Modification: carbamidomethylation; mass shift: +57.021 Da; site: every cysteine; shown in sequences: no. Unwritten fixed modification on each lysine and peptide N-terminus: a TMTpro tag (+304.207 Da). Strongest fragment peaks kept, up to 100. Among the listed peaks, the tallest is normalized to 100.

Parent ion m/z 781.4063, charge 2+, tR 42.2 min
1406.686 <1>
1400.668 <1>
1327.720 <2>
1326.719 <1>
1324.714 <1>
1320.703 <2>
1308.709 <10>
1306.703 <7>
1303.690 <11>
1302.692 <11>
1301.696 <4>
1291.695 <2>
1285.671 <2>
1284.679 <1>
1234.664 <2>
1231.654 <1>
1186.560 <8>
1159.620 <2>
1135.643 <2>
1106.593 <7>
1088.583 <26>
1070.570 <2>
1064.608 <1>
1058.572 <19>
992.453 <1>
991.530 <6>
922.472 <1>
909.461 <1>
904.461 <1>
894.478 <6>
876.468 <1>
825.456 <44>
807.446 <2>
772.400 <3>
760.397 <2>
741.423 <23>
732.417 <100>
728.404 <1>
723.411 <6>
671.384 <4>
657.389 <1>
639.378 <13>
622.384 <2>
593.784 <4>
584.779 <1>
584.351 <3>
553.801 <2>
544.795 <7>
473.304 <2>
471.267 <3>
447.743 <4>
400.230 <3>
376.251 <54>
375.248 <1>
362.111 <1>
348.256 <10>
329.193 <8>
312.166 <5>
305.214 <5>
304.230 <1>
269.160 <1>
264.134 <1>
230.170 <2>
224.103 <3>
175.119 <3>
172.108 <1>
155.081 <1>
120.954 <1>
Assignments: 155.081 is internal-PG; 175.119 is y1; 305.214 is whole tag; 312.166 is y3-NH3; 329.193 is y3; 348.256 is a1; 362.111 is internal-PPS[+79.9663]; 376.251 is b1; 400.230 is y4; 447.743 is y10-H3PO4++; 471.267 is y5; 473.304 is b2; 544.795 is y12-H3PO4++; 584.351 is y6; 584.779 is y12-H2O++; 593.784 is y12++; 639.378 is b4-H3PO4; 671.384 is y7; 728.404 is y8; 732.417 is precursor-H3PO4++; 772.400 is precursor-H2O++; 807.446 is y9-H2O; 825.456 is y9; 894.478 is y10-H3PO4; 991.530 is y11-H3PO4; 992.453 is y10; 1064.608 is b9-H3PO4; 1088.583 is y12-H3PO4; 1135.643 is b10-H3PO4; 1186.560 is y12
Putative IDs:
- APPS[+79.9663]PGSLAAPGR (confidence 99%)
Elemental formula: C59[13C]7H110N17[15N]2O22P | Monoisotopic mass: 1560.7986 Da | Bond coverage: 11 of 12 | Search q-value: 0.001 | Source protein: Microtubule cross-linking factor 1 (MTCL1, Q9Y4B5) | Position in protein: 84-96 | Organism: Homo sapiens | Order not shown by the fragments: P11-G12

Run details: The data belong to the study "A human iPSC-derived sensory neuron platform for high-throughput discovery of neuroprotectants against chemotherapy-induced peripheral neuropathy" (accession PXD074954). The sample originates from Homo sapiens. The study builds a human iPSC-derived sensory neuron model of paclitaxel-induced axon degeneration and screens kinase inhibitors for neuroprotection, identifying STE20 kinases (MAP4K4, MINK1, TNIK) as targets. This dataset holds the 24 high-pH reversed-phase fractions of one TMTpro 18plex phosphoproteome multiplex, in which the compared conditions are mixed within each run. Digestion was done with trypsin. Run on Orbitrap Ascend, fragmented with HCD.